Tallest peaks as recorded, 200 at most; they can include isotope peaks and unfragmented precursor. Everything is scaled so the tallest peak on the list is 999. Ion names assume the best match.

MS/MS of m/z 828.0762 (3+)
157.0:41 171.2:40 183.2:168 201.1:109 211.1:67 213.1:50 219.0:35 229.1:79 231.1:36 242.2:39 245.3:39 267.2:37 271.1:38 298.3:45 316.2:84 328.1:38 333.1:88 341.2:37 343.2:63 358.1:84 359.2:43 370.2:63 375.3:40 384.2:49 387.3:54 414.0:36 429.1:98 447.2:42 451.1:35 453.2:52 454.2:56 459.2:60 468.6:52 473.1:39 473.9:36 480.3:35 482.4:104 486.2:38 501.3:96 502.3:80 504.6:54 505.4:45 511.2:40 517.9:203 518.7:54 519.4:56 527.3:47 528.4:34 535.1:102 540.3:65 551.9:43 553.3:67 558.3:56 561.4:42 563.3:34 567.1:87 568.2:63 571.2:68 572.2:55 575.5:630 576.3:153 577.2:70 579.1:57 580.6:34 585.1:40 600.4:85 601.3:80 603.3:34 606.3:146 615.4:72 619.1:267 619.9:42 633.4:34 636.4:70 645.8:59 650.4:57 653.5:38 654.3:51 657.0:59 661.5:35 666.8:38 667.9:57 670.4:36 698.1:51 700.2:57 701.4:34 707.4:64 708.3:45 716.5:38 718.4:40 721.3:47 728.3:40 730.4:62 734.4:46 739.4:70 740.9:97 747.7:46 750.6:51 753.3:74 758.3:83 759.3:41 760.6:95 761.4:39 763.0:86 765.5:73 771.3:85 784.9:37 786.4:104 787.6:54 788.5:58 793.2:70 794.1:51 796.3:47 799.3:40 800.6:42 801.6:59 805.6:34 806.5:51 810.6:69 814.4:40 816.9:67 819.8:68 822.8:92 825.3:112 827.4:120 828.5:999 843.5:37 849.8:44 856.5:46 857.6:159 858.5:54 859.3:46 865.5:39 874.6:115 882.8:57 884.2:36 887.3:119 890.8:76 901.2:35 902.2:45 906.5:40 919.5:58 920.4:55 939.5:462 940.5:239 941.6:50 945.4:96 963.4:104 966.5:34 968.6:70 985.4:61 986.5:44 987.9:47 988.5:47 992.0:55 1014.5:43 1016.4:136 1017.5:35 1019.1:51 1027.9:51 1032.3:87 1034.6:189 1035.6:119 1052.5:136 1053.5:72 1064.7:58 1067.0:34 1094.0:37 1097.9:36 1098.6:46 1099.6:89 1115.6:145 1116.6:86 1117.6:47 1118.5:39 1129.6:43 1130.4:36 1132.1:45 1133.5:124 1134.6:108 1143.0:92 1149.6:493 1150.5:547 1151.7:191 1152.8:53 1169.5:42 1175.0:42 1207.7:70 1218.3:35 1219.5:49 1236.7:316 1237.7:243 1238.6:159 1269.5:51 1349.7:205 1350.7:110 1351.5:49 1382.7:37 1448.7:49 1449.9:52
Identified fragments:
- 333.1: y3 +GEK
- 519.4: y4 +W
- 606.3: y5 +S
- 753.3: y6 +F
- 939.5: y8 +GE
- 1052.5: y9 +I
- 1149.6: y10 +P
- 575.5: y10^2
- 1236.7: y11 +S
- 619.1: y11^2
- 1349.7: y12 +I
- 1448.7: y13 +V
- 760.6: y14^2 +A
- 229.1: b2 +LD
- 429.1: b4 +EA
- 633.4: b6 +FG
- 734.4: b7 +T
- 963.4: b10 +GTA
- 1034.6: b11 +A
- 517.9: b11^2
- 1133.5: b12 +V
- 316.2: y3-NH3
- 501.3: y4-H2O
- 1219.5: y11-NH3
- 211.1: b2-H2O
- 1115.6: b12-H2O
- 940.5: y8 13C
- 1035.6: b11 13C
- 1053.5: y9 13C
- 1116.6: b12-H2O 13C
- 1134.6: b12 13C
- 1237.7: y11 13C
- 1350.7: y12 13C
- 1449.9: y13 13C
Candidate: LDEAFGTGTAAVISPIGEFSWGEK (confidence 99%)
PTMs: none; Bonds covered: 15 of 23; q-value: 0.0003; Source protein: Branched-chain-amino-acid aminotransferase (Ccel_1877, B8I382); Location: 294-317; Species: Ruminiclostridium cellulolyticum; Stretches of unproven order: L1-D2, E3-A4, F5-G6, G8-A10, G17-E18, G22-K24

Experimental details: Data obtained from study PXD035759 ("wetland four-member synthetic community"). Recorded for this sample: organism: Ruminiclostridium cellulolyticum + Desulfovibrio vulgaris + Methanospirillum hungatei + Methanosaeta concilii; strain: H10 + Hildenborough + JF-1 + GP6; material: cells (quad-culture cell pellet); medium: modified VM medium with 10 g/L cellulose. Digestion of the proteins employed trypsin. Fragmentation: HCD; instrument: LTQ Orbitrap Elite. Fragments were measured at unit resolution, so match them within 0.5 m/z.